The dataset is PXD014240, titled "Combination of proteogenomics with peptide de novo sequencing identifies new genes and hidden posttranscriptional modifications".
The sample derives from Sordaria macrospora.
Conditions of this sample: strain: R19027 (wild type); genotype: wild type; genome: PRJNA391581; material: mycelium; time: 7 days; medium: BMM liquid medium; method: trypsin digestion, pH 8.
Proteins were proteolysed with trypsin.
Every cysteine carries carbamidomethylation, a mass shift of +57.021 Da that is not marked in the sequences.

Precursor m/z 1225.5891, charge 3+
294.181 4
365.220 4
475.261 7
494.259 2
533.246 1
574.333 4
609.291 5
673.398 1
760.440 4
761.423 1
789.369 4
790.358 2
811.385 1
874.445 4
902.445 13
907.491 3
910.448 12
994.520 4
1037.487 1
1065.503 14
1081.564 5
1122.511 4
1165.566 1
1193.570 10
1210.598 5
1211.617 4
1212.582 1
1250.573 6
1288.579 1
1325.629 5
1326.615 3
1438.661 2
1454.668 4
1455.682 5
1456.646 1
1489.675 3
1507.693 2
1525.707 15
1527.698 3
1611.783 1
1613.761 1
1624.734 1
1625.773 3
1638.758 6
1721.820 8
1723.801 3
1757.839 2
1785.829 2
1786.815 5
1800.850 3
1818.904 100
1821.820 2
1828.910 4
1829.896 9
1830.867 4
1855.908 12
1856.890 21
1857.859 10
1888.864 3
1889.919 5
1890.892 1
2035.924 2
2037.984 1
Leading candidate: NFRDQQIYGAGSTSIFAPPVAEDESSFSVVSNVR
Confidence: probable
Modifications: none | Calculated mass: 3673.7649 Da | Intensity explained: 73% | Bond coverage: 23 of 33 | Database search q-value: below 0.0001 | From protein: Eukaryotic translation initiation factor 3 subunit D (SMACR_00329, A0A8S9A703) | Organism: Sordaria macrospora | Measured neutral mass: 3673.745 Da | Order not fixed by the main ion series: N1-D4, S12-T13, P19-A21, S31-R34
Assignments: y4 = 475.261, y5 = 574.333, y6 = 673.398, y7 = 760.440, y8 = 907.491, y9 = 994.520, y10 = 1081.564, y11 = 1210.598, y12 = 1325.629, y13 = 1454.668, y16 = 1721.820, y17 = 1818.904, y18 = 1889.919, b4 = 533.246, b6 = 789.369, b7 = 902.445, b8 = 1065.503, b9 = 1122.511, b10 = 1193.570, b11 = 1250.573, b13 = 1438.661, b14 = 1525.707, b15 = 1638.758, b16 = 1785.829, b17 = 1856.890, y17-H2O = 1800.850, b14-H2O = 1507.693, b15-NH3²⁺ = 811.385, a7 = 874.445, a10 = 1165.566, internal-PPV = 294.181, internal-APPV = 365.220, internal-PPVAE = 494.259, y13+i = 1455.682